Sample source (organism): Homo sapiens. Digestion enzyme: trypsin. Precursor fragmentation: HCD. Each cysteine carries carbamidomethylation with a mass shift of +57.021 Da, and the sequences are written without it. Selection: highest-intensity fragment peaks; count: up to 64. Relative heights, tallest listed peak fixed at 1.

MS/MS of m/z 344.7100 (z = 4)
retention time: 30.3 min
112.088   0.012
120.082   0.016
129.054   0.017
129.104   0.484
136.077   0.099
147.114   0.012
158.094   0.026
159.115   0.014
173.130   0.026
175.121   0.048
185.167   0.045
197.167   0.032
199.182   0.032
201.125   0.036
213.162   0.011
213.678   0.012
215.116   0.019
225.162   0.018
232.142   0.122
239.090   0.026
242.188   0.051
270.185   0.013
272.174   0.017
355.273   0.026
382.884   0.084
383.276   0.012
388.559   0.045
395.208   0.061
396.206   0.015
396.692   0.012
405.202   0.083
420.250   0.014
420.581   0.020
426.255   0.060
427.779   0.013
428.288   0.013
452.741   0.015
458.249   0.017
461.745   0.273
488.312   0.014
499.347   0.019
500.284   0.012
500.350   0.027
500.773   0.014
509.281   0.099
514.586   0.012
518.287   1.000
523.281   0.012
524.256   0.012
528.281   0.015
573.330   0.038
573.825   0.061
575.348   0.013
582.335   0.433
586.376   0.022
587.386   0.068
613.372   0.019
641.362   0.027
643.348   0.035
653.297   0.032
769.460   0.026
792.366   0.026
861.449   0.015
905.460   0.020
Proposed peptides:
- VLKIIREEYGR [firm, 99%]
Modifications: none
Protein: Translation initiation factor eIF2B subunit beta (EIF2B2, P49770)
Organism: Homo sapiens
Identified fragments: Imm-R-NH3 112.088, Imm-Y 136.077, y1-NH3 158.094, y1 175.121, a2 185.167, b2 213.162, y2-NH3 215.116, y2 232.142, int LK 242.188, int LKI 355.273, y9+++ 388.559, y3 395.208, y6-NH3++ 396.692, y6++ 405.202, y10+++ 426.255, y7-H2O++ 452.741, y7++ 461.745, y8-H2O++ 509.281, y8++ 518.287, y4 524.256, int IREE 528.281, y9-H2O++ 573.330, y9-NH3++ 573.825, y9++ 582.335, y5 653.297, y6-NH3 792.366, y7-NH3 905.460